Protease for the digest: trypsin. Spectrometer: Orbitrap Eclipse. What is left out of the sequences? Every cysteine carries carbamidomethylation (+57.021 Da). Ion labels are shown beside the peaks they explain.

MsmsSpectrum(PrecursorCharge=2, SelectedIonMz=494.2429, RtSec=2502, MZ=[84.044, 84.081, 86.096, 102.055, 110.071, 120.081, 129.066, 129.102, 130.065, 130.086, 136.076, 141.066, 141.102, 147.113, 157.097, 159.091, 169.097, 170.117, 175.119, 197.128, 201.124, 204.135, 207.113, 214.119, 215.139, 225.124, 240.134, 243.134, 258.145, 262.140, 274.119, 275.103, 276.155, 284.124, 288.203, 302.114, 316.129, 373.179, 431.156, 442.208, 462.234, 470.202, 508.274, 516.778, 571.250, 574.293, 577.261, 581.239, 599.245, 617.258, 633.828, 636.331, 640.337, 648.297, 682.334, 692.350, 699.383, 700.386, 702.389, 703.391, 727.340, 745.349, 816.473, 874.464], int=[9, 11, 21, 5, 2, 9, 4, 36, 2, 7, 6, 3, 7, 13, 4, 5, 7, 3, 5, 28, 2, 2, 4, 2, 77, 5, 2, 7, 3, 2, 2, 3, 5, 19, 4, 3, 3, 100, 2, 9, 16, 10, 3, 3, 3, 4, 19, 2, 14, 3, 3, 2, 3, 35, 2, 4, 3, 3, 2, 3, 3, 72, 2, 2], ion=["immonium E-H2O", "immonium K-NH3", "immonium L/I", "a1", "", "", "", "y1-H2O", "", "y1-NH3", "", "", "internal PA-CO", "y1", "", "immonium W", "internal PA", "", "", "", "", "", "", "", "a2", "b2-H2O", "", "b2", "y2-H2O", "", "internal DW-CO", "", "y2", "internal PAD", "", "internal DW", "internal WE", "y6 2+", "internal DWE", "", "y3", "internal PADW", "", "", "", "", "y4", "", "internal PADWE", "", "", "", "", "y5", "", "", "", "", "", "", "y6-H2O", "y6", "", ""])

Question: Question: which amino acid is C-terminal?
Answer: Lysine, symbol K.

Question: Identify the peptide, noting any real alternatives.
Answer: ELPADWEK (very high)

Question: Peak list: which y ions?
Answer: y1, y2, y3, y4, y5 and y6.

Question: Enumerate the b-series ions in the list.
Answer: b2.

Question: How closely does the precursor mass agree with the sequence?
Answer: The m/z calculates to 494.2427, so the error is +0.3 ppm.

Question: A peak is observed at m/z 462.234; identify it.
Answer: m/z 462.234 is labelled y3, which refers to the last 3 residues (WEK), charge 1+.